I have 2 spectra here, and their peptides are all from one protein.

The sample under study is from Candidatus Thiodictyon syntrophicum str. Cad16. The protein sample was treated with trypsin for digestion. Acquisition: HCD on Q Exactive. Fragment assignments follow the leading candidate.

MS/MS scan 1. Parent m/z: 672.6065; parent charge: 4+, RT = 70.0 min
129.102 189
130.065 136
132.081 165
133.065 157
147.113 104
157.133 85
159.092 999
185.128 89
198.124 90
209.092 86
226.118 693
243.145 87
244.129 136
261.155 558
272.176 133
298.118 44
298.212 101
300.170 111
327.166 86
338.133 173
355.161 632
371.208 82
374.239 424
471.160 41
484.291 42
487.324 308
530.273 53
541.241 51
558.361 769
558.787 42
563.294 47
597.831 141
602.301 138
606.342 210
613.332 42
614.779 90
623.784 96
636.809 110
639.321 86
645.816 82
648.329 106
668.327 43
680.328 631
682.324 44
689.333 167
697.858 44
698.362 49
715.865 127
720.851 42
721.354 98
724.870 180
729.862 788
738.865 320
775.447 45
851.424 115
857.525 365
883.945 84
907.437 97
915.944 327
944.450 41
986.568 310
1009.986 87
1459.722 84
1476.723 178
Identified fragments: 129.102 y(1)-H2O | 147.113 y(1) | 157.133 int. LA-CO | 159.092 imm. W | 185.128 int. LA | 198.124 int. PQ-CO | 226.118 int. PQ | 243.145 y(2)-H2O | 244.129 y(2)-NH3 | 261.155 y(2) | 272.176 int. WL-CO | 298.212 int. LAI | 300.170 int. WL | 355.161 int. PQE | 371.208 int. WLA | 374.239 y(3) | 484.291 int. WLAI | 487.324 y(4) | 530.273 b(9) 2+ | 541.241 int. PQEW | 558.361 y(5) | 558.787 b(10) 2+ | 563.294 b(5) | 597.831 y(10)-NH3 2+ | 602.301 b(11) 2+ | 606.342 y(10) 2+ | 636.809 b(12)-H2O 2+ | 645.816 b(12) 2+ | 680.328 b(13)-H2O 2+ | 689.333 b(13) 2+ | 729.862 b(14)-H2O 2+ | 738.865 b(14) 2+ | 775.447 b(7) | 851.424 b(16) 2+ | 857.525 y(7) | 907.437 b(17)-NH3 2+ | 915.944 b(17) 2+ | 986.568 y(8) | 1476.723 b(14)
Candidate sequences:
1) IPNTHLVM[Oxidation]HGSSSVPQEWLAIINK | high

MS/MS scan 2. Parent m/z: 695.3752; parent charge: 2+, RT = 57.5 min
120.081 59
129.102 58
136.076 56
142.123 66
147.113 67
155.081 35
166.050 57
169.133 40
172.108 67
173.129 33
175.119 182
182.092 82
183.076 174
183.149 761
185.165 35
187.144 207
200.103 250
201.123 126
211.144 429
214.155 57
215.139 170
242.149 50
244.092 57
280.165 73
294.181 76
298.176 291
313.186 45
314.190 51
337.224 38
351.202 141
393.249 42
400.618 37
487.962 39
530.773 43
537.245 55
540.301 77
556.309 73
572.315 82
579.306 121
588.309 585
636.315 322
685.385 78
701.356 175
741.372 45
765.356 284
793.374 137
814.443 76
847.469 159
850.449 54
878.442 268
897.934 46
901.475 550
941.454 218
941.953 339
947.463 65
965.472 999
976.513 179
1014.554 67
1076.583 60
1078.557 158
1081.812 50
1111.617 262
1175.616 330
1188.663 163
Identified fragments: 175.119 y(1) | 187.144 a(2) | 215.139 b(2) | 280.165 int. PLS-H2O | 294.181 b(3)-H2O | 298.176 int. PLS | 530.773 y(9)-H2O 2+ | 537.245 y(4) | 540.301 int. PLSLE | 556.309 y(10)-CH4SO 2+ | 572.315 y(5)-CH4SO | 579.306 y(10)-H2O 2+ | 588.309 y(10) 2+ | 636.315 y(5) | 701.356 y(6)-CH4SO | 765.356 y(6) | 814.443 y(7)-CH4SO | 878.442 y(7) | 901.475 y(8)-CH4SO | 947.463 y(8)-H2O | 965.472 y(8) | 1014.554 y(9)-CH4SO | 1078.557 y(9) | 1111.617 y(10)-CH4SO | 1175.616 y(10)
Candidate sequences:
1) ITPLSLEVM[Oxidation]TNR | high

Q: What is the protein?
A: Fructose-1,6-bisphosphate aldolase (THSYN_04835, A0A2K8U429).

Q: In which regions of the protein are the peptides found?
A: IPNTHLVMHGSSSVPQEWLAIINK (224-247), ITPLSLEVMTNR (332-343).

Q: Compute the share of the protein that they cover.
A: The peptides cover 36 of the 354 residues, i.e. 10%.